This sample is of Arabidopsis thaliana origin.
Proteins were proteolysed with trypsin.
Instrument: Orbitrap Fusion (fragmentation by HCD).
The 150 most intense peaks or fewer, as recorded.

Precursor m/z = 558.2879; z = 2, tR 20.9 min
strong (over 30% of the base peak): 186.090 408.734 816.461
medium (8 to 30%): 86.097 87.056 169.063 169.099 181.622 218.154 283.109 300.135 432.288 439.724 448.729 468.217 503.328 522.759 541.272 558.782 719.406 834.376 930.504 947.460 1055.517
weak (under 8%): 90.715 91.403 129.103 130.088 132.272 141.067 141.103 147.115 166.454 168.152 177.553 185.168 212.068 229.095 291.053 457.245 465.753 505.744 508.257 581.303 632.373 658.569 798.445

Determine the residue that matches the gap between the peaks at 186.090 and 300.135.
Peak-to-peak difference 114.045; matches asparagine (N), residue mass 114.043.

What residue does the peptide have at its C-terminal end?
Lysine, i.e. K.

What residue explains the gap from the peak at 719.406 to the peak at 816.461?
Subtraction gives 97.055, which matches the residue mass of proline (P) (97.053).

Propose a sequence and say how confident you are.
ANNPSEATIAK
Match confidence: near certain

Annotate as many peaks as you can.
  147.115 y1
  218.154 y2
  432.288 y4
  503.328 y5
  632.373 y6
  719.406 y7
  816.461 y8
  408.734 y8++
  930.504 y9
  465.753 y9++
  186.090 b2
  300.135 b3
  129.103 y1-H2O
  130.088 y1-NH3
  798.445 y8-H2O
  457.245 y9-NH3++
  169.063 b2-NH3
  283.109 b3-NH3
  229.095 int. NN
  86.097 imm. L/I
  87.056 imm. N